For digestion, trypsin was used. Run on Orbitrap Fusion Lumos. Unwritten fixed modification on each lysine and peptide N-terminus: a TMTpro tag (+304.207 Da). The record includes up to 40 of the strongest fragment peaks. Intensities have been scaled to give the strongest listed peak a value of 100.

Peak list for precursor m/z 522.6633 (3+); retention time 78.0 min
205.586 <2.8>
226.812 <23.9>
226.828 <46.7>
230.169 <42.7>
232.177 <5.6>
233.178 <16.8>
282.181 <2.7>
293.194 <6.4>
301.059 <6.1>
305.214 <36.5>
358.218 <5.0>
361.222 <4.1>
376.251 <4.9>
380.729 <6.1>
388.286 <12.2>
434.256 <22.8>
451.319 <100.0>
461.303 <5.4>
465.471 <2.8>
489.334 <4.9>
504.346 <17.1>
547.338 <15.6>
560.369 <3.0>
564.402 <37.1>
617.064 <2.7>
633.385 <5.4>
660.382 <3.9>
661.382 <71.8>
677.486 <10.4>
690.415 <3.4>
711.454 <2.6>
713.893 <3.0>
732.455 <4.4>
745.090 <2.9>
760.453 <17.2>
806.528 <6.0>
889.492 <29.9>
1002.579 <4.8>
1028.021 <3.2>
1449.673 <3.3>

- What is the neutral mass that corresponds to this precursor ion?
  1564.968 Da. Working: subtract the proton mass 1.00728 from the m/z, then multiply by 3.

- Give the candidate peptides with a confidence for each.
  ELNVELLK
Est. probability: 99%

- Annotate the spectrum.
  451.32 (y1), 661.38 (b3), 564.40 (y2), 305.21 (whole tag), 889.49 (b5), 434.26 (b1), 760.45 (b4), 547.34 (b2), 677.49 (y3), 806.53 (y4), 633.39 (a3), 1002.58 (b6), 732.46 (a4)

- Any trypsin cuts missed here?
  Missed cleavages: none.

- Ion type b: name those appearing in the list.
  b1, b2, b3, b4, b5 and b6.

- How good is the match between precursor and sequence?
  Theory gives m/z 522.6635; the error is then -0.3 ppm.

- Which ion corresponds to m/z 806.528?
  m/z 806.528, ion y4, the last 4 residues (ELLK), charge 1+.